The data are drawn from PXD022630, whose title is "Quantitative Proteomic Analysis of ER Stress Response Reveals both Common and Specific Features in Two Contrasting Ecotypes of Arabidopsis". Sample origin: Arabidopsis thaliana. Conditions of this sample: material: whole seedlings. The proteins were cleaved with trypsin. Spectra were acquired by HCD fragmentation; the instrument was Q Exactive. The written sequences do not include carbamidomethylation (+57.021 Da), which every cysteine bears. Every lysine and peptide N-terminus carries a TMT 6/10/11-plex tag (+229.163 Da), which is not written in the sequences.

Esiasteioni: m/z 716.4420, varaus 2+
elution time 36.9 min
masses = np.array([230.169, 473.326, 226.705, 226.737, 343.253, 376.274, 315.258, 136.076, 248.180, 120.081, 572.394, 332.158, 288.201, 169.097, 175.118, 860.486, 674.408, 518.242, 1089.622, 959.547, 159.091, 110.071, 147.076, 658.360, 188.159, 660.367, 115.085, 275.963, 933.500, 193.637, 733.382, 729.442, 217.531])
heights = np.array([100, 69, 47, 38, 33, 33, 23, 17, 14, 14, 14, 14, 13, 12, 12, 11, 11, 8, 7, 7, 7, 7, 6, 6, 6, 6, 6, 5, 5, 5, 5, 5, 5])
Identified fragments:
376.274  y1
473.326  y2
572.394  y3
1089.622  y7
343.253  b1
674.408  b4
860.486  b5
959.547  b6
315.258  a1
169.097  internal PA
332.158  internal PAY
518.242  internal PAYW
136.076  imm(Y)
159.091  imm(W)
230.169  whole tag
Candidate: LPAYWVPK (very high)
Calculated monoisotopic mass: 1430.8692 Da
Mass error: +0.2 ppm
Bond coverage: 5 of 7
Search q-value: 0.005
Measured neutral mass: 1430.869 Da
Order taken from the database: P2-Y4